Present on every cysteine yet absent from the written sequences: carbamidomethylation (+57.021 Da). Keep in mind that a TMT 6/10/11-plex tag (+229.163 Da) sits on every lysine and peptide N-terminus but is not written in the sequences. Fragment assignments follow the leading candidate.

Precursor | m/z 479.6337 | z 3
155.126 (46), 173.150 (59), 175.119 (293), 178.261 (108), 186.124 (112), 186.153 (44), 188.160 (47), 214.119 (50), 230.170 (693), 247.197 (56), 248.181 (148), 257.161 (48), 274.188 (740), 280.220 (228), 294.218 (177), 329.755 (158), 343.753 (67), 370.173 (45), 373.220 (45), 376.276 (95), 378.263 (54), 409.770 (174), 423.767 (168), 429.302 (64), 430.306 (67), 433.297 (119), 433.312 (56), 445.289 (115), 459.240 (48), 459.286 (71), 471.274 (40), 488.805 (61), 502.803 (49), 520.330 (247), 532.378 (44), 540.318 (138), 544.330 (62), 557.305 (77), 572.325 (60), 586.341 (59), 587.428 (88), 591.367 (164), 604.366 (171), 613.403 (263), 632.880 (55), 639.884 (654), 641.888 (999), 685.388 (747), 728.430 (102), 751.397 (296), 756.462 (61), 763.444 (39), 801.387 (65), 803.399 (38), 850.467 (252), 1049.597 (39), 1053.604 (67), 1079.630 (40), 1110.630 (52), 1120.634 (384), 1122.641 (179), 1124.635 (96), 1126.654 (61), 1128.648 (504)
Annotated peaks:
m/z 376.276: y1+
m/z 433.297: y2+
m/z 520.330: y3+
m/z 591.367: y4+
m/z 751.397: y5+
m/z 850.467: y6+
m/z 587.428: b1+
m/z 294.218: b1++
m/z 343.753: b2++
m/z 423.767: b3++
m/z 459.286: b4++
m/z 502.803: b5++
m/z 230.170: tag ion
ID: KVCASGK
Probability correct: 0.99
Molecular formula: C54[13C]12H116N13[15N]3O16S
Mass error: +0.2 ppm
Intensity explained: 24%
Bonds covered: 6 of 6
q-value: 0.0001
Measured neutral mass: 1435.879 Da
Stretches of unproven order: none

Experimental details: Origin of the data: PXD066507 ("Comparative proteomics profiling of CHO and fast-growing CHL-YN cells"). Sample origin: Cricetulus griseus. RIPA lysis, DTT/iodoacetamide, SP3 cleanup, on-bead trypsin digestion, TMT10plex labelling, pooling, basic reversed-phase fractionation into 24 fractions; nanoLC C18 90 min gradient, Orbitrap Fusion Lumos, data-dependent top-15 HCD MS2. Proteolytic enzyme: trypsin. Fragment spectra were generated by HCD and measured on Orbitrap Fusion Lumos.